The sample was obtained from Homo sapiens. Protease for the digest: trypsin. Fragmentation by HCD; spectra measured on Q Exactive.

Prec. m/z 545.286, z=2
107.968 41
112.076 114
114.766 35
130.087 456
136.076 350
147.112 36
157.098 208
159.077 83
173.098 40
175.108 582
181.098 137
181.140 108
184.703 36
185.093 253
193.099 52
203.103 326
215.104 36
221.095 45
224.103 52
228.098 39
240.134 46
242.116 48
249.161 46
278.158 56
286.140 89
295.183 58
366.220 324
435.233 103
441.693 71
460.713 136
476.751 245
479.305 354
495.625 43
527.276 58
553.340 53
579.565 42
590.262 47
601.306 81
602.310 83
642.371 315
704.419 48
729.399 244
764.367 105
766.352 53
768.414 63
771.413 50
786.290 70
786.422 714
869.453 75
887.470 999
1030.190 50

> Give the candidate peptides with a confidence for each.
TTTGSYIANR[+6.0201]
Reliability: 0.99

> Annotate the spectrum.
- 887.470: y8
- 786.422: y7
- 175.108: a2
- 479.305: y4
- 136.076: Y immonium
- 203.103: b2
- 366.220: y3
- 642.371: y5
- 185.093: b2-H2O
- 729.399: y6
- 181.140: y1
- 435.233: y8-H2O(2+)
- 286.140: b3-H2O
- 159.077: TG internal
- 869.453: y8-H2O
- 768.414: y7-H2O
- 295.183: y2
- 278.158: y2-NH3

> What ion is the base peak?
You are looking at y8 at m/z 887.470, which corresponds to the last 8 residues (TGSYIANR), charge 1+.

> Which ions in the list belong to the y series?
y1, y2, y3, y4, y5, y6, y7 and y8.

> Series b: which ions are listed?
b2.